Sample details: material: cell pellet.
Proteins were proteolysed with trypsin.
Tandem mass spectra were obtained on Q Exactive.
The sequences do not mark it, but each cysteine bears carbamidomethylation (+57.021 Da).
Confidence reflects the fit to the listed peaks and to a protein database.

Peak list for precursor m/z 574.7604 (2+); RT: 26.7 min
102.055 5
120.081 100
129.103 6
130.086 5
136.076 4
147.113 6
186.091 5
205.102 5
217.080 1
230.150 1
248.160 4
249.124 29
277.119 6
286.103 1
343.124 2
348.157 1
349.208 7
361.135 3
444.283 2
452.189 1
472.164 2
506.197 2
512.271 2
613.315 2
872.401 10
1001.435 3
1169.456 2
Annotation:
- immonium E, 102.055
- immonium F, 120.081
- y1-H2O, 129.103
- y1-NH3, 130.086
- immonium Y, 136.076
- y1, 147.113
- internal DT, 217.080
- y2-H2O, 230.150
- y2, 248.160
- a2, 249.124
- b2, 277.119
- y3, 349.208
- internal GSDT, 361.135
- y4, 512.271
- y5, 613.315
- y8, 872.401
- y9, 1001.435
Proposed peptide: FEGSDTYTTK (very strong, 99%)
Formula: C50H73N11O20 | Explained intensity: 89% | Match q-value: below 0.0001 | Source protein: dTDP-4-amino-4,6-dideoxygalactose transaminase (rffA, A0AAE6ITN6) | Observed mass: 1147.506 Da | Order taken from the database: G3-D5